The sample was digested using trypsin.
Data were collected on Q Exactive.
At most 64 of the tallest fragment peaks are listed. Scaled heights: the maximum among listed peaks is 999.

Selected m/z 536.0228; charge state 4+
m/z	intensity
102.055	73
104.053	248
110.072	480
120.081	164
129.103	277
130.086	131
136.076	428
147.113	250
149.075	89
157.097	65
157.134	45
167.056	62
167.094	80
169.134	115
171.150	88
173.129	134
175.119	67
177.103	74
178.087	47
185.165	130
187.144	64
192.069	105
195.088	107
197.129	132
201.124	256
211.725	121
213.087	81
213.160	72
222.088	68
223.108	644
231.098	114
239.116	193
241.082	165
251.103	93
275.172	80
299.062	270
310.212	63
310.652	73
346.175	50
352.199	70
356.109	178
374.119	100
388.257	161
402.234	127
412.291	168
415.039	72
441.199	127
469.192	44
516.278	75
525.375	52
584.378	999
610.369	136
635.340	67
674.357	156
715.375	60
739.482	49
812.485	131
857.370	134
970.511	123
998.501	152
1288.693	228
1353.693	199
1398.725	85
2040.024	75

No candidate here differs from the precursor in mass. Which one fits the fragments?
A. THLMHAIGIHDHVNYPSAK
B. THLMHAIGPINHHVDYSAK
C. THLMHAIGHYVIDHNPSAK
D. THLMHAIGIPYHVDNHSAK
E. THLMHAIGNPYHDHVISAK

C. Tally of matched b and y ions: 7 for A, 6 for B, 9 for C, 6 for D and 6 for E.

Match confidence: almost certain
Peak annotations: 147.113 y(1); 402.234 y(4); 516.278 y(5); 2040.024 y(18); 239.116 b(2); 352.199 b(3); 310.652 b(5)++; 346.175 b(6)++; 998.501 b(9); 129.103 y(1)-H2O; 130.086 y(1)-NH3; 201.124 y(2)-NH3; 970.511 a(9); 104.053 imm. M; 110.072 imm. H; 136.076 imm. Y